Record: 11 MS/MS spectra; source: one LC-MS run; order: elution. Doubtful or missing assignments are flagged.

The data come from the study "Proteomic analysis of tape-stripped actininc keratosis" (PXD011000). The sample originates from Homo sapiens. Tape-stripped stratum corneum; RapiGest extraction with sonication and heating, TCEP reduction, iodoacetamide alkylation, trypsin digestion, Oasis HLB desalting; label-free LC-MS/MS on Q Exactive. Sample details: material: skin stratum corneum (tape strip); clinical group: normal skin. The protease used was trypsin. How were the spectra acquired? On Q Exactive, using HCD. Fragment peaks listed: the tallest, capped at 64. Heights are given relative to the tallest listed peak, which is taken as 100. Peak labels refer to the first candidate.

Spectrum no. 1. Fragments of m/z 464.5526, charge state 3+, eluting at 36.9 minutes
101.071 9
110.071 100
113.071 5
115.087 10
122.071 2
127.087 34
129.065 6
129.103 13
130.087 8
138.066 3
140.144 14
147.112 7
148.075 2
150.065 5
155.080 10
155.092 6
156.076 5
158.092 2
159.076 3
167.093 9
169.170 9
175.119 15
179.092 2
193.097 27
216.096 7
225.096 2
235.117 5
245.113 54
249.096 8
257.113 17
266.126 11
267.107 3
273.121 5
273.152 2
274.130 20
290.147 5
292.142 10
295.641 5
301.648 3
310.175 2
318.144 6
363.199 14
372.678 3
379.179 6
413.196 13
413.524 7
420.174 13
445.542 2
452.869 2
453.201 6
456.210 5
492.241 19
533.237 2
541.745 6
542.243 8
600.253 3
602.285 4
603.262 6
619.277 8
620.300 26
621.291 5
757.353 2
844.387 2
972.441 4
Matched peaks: 101.071 Imm-Q; 110.071 Imm-H; 127.087 a2; 155.080 b2; 158.092 y1-NH3; 175.119 y1; 216.096 int QS; 225.096 int SH; 235.117 int PH; 274.130 b3-H2O; 292.142 b3; 301.648 y5-H2O++; 318.144 b6++; 363.199 y3; 379.179 y6++; 445.542 y11+++; 492.241 y4; 541.745 y9-H2O++; 542.243 y9-NH3++; 600.253 b11-H2O++; 602.285 y5-H2O; 603.262 y5-NH3; 619.277 y10++; 620.300 y5; 757.353 y6; 844.387 y7; 972.441 y8
Candidate: GPHQQSHQESTR
Est. probability: 99%

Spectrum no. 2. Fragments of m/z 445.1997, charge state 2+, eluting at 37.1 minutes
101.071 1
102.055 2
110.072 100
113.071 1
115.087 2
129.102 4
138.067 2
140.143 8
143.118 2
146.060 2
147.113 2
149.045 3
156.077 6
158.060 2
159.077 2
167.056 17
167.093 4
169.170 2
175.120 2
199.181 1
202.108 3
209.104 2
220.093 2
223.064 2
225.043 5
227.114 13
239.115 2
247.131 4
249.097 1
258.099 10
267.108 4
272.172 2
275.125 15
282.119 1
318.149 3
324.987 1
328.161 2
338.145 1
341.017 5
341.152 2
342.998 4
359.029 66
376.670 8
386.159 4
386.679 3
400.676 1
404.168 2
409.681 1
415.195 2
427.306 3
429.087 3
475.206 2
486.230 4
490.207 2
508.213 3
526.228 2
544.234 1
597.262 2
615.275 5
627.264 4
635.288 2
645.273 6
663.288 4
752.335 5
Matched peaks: 102.055 Imm-E; 110.072 Imm-H; 159.077 int AS; 209.104 y2-H2O; 227.114 y2; 239.115 int TH; 247.131 a2; 249.097 int HE-H2O; 267.108 int HE; 275.125 b2; 328.161 y3; 338.145 int HEA; 376.670 y7++; 386.159 b3-H2O; 400.676 b7++; 404.168 b3; 415.195 y4; 475.206 b4; 486.230 y5; 597.262 y6-H2O; 615.275 y6; 635.288 a6; 645.273 b6-H2O; 663.288 b6; 752.335 y7
Candidate: HHEASTHA
Est. probability: 99%

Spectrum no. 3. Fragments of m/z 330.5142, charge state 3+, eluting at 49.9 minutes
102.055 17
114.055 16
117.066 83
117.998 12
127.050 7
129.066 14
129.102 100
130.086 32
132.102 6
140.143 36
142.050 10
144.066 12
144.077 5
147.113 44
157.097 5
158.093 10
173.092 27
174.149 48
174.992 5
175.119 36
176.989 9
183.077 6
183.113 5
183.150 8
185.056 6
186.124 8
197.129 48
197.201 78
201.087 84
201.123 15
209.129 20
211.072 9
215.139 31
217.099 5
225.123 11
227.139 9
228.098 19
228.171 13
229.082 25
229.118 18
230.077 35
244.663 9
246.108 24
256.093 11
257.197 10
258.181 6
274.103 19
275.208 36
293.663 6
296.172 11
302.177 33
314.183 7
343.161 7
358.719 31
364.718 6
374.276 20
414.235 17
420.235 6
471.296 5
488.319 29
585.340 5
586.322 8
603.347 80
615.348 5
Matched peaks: 102.055 Imm-E; 117.066 a1; 129.102 y1-H2O; 130.086 y1-NH3; 147.113 y1; 244.663 y4++; 246.108 a2; 256.093 b2-H2O; 257.197 y2-H2O; 258.181 y2-NH3; 274.103 b2; 275.208 y2; 293.663 y5-NH3++; 302.177 y5++; 343.161 int IDN; 358.719 y6++; 374.276 y3; 414.235 y7-H2O++; 471.296 y4-NH3; 488.319 y4; 585.340 y5-H2O; 586.322 y5-NH3; 603.347 y5
Candidate: [Carbamidomethyl]-SEIDNVKK
Est. probability: 70%
Could also be: something else, 30%

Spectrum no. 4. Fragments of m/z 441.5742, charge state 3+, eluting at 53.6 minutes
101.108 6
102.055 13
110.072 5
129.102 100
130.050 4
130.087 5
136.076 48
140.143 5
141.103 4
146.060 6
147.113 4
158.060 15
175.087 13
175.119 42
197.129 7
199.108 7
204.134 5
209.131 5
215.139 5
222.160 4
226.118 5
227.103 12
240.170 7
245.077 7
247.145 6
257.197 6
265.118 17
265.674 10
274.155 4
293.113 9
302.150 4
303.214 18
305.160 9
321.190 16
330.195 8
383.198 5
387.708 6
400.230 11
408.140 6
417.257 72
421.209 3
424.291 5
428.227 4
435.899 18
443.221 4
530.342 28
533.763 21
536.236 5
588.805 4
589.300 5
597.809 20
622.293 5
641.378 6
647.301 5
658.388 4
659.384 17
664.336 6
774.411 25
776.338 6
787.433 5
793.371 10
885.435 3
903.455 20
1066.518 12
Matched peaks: 101.108 Imm-K; 102.055 Imm-E; 129.102 y1-H2O; 130.087 y1-NH3; 136.076 Imm-Y; 147.113 y1; 209.131 y3++; 265.674 y4++; 321.190 y5-H2O++; 330.195 y5++; 400.230 y3-NH3; 417.257 y3; 435.899 p-NH3+++; 530.342 y4; 588.805 b9++; 641.378 y5-H2O; 647.301 b5-NH3; 659.384 y5; 664.336 b5; 776.338 b6-NH3; 793.371 b6
Candidate: QCRIYELRNK
Est. probability: 45%
Could also be: something else, 55%

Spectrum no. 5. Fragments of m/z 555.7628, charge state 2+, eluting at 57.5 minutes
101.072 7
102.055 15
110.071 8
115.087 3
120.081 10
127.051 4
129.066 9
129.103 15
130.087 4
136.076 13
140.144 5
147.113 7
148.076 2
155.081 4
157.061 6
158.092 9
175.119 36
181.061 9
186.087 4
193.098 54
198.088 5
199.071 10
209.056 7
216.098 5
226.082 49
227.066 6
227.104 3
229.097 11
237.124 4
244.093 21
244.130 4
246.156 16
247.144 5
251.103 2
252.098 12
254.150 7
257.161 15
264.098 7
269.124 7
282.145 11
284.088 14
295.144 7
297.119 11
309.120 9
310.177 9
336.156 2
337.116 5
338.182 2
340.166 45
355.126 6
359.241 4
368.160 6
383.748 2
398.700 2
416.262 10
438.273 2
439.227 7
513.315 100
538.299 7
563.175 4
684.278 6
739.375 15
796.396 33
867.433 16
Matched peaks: 101.072 int AG-CO; 102.055 a1; 129.066 int AG; 155.081 int PG; 158.092 y1-NH3; 175.119 y1; 186.087 int NA; 216.098 a2; 226.082 b2-H2O; 227.066 b2-NH3; 244.093 b2; 246.156 y2; 252.098 int D[Dehydrated]PG; 257.161 y5++; 284.088 int GED[Dehydrated]; 297.119 b3-H2O; 355.126 b4-NH3; 359.241 y3; 398.700 y8++; 416.262 y4; 513.315 y5; 739.375 y7; 796.396 y8; 867.433 y9
Candidate: ENAGED[Dehydrated]PGLAR
Est. probability: 65%
Could also be: ENAGE[Dehydrated]DPGLAR, 20%

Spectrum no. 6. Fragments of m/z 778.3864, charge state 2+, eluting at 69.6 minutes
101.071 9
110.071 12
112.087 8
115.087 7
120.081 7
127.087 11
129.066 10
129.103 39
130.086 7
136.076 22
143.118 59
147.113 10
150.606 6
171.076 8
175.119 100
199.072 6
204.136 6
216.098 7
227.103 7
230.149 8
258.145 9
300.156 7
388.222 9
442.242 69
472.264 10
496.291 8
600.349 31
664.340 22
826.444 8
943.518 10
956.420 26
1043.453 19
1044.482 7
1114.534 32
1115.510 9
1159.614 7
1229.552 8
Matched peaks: 101.071 Imm-Q; 112.087 Imm-R-NH3; 175.119 y1; 227.103 int PE; 442.242 b3; 496.291 y4-NH3; 600.349 y5; 826.444 y7; 956.420 b7; 1043.453 b8; 1114.534 y9; 1229.552 y10
Candidate: [Carbamidomethyl]-RLDQC[Carbamidomethyl]PESPLQR
Est. probability: 70%
Could also be: something else, 30%

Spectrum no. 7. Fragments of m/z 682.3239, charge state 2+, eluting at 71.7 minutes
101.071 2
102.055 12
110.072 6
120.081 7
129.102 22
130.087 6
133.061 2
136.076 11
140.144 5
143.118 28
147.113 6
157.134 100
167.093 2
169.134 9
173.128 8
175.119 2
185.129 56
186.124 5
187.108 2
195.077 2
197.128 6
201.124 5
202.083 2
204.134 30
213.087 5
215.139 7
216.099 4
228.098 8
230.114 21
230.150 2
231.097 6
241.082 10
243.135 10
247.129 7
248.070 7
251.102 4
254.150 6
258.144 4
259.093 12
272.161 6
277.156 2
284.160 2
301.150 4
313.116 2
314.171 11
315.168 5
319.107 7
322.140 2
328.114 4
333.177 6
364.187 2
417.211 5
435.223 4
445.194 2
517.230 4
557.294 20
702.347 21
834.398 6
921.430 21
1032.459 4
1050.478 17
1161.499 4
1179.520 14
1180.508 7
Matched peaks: 102.055 Imm-E; 129.102 y1-H2O; 130.087 y1-NH3; 136.076 Imm-Y; 147.113 y1; 157.134 a2; 185.129 b2; 186.124 y2-H2O; 187.108 y2-NH3; 202.083 int SN; 204.134 y2; 215.139 int LE-CO; 231.097 int EE-CO; 241.082 int EE-H2O; 243.135 int LE; 259.093 int EE; 314.171 b3; 315.168 y3-H2O; 333.177 y3; 517.230 y9-NH3++; 557.294 y5; 702.347 y6-H2O; 834.398 y7; 921.430 y8; 1032.459 y9-H2O; 1050.478 y9; 1161.499 y10-H2O; 1179.520 y10
Candidate: ALEESNYE[Dehydrated]LEGK
Est. probability: 80%
Could also be: ALEESNYELE[Dehydrated]GK, 5%; something else, 15%

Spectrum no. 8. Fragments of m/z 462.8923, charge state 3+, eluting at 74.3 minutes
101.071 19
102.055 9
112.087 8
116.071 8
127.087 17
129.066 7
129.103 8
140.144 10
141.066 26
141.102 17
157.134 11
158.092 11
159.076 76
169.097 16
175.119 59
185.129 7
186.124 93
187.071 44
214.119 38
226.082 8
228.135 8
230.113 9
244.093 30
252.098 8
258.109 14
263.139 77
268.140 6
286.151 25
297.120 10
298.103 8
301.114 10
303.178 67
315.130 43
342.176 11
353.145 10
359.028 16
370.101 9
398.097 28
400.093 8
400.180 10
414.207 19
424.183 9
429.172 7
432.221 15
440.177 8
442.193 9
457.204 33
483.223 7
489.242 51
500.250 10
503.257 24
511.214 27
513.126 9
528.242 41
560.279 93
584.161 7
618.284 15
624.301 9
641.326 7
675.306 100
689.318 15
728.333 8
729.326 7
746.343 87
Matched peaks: 101.071 Imm-Q; 112.087 Imm-R-NH3; 157.134 int AI-CO; 158.092 y1-NH3; 159.076 int DA-CO; 175.119 y1; 185.129 int AI; 186.124 a2; 187.071 int DA; 214.119 b2; 228.135 int VQ; 230.113 int AE[Carbamidomethyl]-CO; 244.093 int QD; 258.109 int AE[Carbamidomethyl]; 286.151 y2-NH3; 297.120 int E[Carbamidomethyl]Q-H2O; 303.178 y2; 315.130 int E[Carbamidomethyl]Q; 342.176 b3; 440.177 b4-NH3; 457.204 b4; 489.242 y3; 500.250 a5; 511.214 b5-NH3; 528.242 b5; 560.279 y4; 624.301 b6-NH3; 641.326 b6; 675.306 y5; 728.333 y6-H2O; 746.343 y6
Candidate: NVQDAIADAE[Carbamidomethyl]QR
Est. probability: 45%
Could also be: NVQDAIAD[Carbamidomethyl]AEQR, 30%; something else, 25%

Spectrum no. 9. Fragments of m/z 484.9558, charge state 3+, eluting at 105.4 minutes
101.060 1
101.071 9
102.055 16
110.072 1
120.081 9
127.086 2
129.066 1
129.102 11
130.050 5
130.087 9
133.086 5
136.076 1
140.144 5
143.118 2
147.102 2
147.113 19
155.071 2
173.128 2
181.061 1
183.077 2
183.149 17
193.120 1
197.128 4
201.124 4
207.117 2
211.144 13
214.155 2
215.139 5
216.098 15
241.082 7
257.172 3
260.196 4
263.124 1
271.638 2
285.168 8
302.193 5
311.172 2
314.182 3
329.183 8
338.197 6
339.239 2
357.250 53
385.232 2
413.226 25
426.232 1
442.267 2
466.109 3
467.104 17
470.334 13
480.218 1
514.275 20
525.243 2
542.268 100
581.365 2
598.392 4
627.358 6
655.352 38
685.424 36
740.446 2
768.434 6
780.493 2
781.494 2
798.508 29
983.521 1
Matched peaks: 101.071 Imm-Q; 102.055 Imm-E; 129.102 y1-H2O; 130.087 y1-NH3; 147.113 y1; 173.128 int LS-CO; 183.149 int LP-CO; 201.124 int LS; 207.117 b3++; 211.144 int LP; 216.098 int SQ; 257.172 a2; 260.196 y2; 263.124 b4-NH3++; 271.638 b4++; 285.168 b2; 311.172 int LSQ-H2O; 329.183 int LSQ; 339.239 y3-H2O; 357.250 y3; 385.232 a3; 413.226 b3; 426.232 int SQLP; 442.267 int ILSQ; 470.334 y4; 514.275 a4; 525.243 b4-NH3; 542.268 b4; 581.365 y5-NH3; 598.392 y5; 627.358 a5; 655.352 b5; 685.424 y6; 740.446 a6; 768.434 b6; 780.493 y7-H2O; 798.508 y7; 983.521 b8
Candidate: [Carbamidomethyl]-RAQEILSQLPIK
Est. probability: 70%
Could also be: something else, 30%

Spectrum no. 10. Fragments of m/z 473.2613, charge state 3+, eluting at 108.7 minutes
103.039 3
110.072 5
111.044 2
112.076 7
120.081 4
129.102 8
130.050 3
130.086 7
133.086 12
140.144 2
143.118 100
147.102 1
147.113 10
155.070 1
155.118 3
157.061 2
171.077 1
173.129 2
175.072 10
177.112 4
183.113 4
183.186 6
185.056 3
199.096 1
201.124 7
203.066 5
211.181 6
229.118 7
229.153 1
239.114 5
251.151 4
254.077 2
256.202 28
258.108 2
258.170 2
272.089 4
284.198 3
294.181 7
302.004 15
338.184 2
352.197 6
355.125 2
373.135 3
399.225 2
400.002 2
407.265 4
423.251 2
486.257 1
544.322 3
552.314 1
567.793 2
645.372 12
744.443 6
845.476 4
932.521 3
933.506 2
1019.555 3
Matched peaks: 110.072 Imm-H; 120.081 Imm-F; 129.102 y1-H2O; 130.086 y1-NH3; 143.118 a1; 147.113 y1; 157.061 int SS-H2O; 173.129 int TV-CO; 175.072 int SS; 183.113 int TV-H2O; 185.056 int DS-H2O; 201.124 int TV; 203.066 int DS; 229.118 int LD; 239.114 int TH; 251.151 int HL; 256.202 a2; 284.198 b2; 294.181 y2; 338.184 int VTH; 352.197 int THL; 399.225 b3; 407.265 y3; 423.251 y7++; 486.257 b4; 544.322 y4; 567.793 y10++; 645.372 y5; 744.443 y6; 932.521 y8; 1019.555 y9
Candidate: [Carbamidomethyl]-LLDSSTVTHLFK
Est. probability: 70%
Could also be: something else, 30%

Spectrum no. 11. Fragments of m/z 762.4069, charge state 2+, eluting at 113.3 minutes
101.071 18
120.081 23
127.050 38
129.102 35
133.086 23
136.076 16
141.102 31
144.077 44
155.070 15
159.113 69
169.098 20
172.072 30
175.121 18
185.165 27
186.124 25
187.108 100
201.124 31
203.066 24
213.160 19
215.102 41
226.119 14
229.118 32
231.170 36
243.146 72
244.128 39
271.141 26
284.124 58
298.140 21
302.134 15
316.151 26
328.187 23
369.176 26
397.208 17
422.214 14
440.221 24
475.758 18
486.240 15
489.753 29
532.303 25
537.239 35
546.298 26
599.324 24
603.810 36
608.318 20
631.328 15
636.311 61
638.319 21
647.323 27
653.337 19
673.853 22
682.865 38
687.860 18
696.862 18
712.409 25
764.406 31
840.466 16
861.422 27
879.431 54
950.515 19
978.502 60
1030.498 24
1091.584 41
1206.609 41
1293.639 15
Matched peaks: 101.071 a2; 213.160 y2-H2O; 231.170 y2; 284.124 int DSV-H2O; 298.140 int LDS-H2O; 302.134 int DSV; 316.151 int LDS; 328.187 int DVL; 422.214 b4; 440.221 b8++; 489.753 b9++; 537.239 b5; 546.298 b10++; 603.810 b11++; 608.318 a6; 636.311 b6; 638.319 b12-H2O++; 647.323 b12++; 687.860 b13-H2O++; 696.862 b13++; 764.406 b7; 861.422 b8-H2O; 879.431 b8; 978.502 b9; 1091.584 b10; 1206.609 b11; 1293.639 b12
Candidate: GAVH[Carbamidomethyl]DVKDVLDSVL
Est. probability: 60%
Could also be: [Carbamidomethyl]-GAVHDVKDVLDSVL, 10%; something else, 30%